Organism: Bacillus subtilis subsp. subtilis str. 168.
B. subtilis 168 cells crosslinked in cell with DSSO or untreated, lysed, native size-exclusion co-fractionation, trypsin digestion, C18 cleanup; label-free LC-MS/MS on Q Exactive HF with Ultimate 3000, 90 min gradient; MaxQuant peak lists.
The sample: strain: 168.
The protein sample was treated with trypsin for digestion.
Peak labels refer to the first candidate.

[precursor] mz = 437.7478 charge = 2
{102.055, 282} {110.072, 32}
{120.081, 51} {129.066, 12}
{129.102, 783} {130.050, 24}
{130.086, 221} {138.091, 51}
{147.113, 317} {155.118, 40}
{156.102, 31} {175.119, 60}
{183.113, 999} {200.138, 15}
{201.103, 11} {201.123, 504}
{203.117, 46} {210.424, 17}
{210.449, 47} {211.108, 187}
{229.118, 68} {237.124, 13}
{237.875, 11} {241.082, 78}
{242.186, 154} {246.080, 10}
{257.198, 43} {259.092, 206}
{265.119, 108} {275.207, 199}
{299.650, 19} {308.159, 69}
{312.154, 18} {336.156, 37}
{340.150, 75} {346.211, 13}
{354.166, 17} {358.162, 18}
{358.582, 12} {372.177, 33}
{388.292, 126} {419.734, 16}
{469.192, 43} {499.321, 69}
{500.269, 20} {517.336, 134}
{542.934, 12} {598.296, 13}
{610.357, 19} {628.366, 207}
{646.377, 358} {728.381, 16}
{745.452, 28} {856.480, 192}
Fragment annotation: 129.102 y(1)-H2O, 201.123 a(2), 646.377 y(5), 147.113 y(1), 102.055 a(1), 130.086 y(1)-NH3, 628.366 y(5)-H2O, 259.092 int. EE, 275.207 y(2), 211.108 b(2)-H2O, 242.186 int. LK, 517.336 y(4), 388.292 y(3), 241.082 int. EE-H2O, 340.150 b(3)-H2O, 499.321 y(4)-H2O, 229.118 b(2), 257.198 y(2)-H2O, 469.192 b(4)-H2O, 372.177 int. EEL, 745.452 y(6), 500.269 int. EELK, 358.162 b(3), 354.166 int. EEL-H2O, 728.381 b(6)
Likeliest peptide: EVEELKK (confidence 99%)
Mods: none
Calculated monoisotopic mass: 873.4807 Da
Precursor error: +0.3 ppm
Matched intensity: 68%
Cleavages seen: 6 of 6
Protein match: Bifunctional protein FolD (folD, P54382)
Position in protein: 22-28